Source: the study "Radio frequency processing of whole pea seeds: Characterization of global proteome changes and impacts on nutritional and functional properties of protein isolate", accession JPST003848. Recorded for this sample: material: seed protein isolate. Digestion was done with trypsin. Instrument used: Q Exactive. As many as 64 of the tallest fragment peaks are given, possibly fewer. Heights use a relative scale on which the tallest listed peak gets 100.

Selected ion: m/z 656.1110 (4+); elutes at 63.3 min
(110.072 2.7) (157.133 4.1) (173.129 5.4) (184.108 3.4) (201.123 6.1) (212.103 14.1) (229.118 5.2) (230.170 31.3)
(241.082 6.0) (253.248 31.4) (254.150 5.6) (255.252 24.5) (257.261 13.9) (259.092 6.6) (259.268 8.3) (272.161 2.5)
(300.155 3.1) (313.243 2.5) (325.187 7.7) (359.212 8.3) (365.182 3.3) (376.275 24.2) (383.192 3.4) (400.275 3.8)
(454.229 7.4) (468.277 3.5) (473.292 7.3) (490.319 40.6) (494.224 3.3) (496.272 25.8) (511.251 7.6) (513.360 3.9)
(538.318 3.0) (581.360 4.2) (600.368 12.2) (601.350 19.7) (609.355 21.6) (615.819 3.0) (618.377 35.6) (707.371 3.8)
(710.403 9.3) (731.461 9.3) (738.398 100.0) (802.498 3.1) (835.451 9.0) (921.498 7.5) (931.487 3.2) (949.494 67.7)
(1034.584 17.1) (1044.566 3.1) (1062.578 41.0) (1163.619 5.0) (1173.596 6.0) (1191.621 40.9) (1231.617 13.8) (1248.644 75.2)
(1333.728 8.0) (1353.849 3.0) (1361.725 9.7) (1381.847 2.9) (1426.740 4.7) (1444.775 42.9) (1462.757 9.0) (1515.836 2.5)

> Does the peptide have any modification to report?
Modified: yes (a TMT 6/10/11-plex tag on the N-terminus and a TMT 6/10/11-plex tag on K19).

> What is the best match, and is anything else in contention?
[+229.1629]-EHLEPNLEGLTVEEAIQNK[+229.1629]
Chance of being right: 99%

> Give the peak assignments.
- 110.07: immonium H
- 173.13: int. TV-CO
- 184.11: int. PN-CO
- 201.12: int. TV
- 212.10: int. PN
- 229.12: int. VE
- 230.17: whole tag
- 241.08: int. EE-H2O
- 254.15: int. GLT-H2O
- 259.09: int. EE
- 272.16: int. GLT
- 300.16: int. LEG
- 325.19: int. PNL
- 359.21: b1
- 376.28: y1
- 454.23: int. LEPN
- 468.28: a2
- 473.29: y2-NH3
- 490.32: y2
- 496.27: b2
- 511.25: int. PNLEG
- 581.36: a3
- 600.37: y3-H2O
- 601.35: y3-NH3
- 609.36: b3
- 615.82: b9-H2O++
- 618.38: y3
- 710.40: a4
- 731.46: y4
- 738.40: b4
- 802.50: y5
- 835.45: b5
- 921.50: a6
- 931.49: b6-H2O
- 949.49: b6
- 1034.58: a7
- 1044.57: b7-H2O
- 1062.58: b7
- 1163.62: a8
- 1191.62: b8
- 1231.62: b9-NH3
- 1248.64: b9
- 1333.73: a10
- 1361.73: b10
- 1444.78: b11-H2O

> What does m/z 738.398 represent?
m/z 738.398 corresponds to b4, i.e. the first 4 residues (EHLE), charge 1+.

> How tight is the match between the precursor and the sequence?
The calculated m/z comes out at 656.1101, for an error of +1.3 ppm.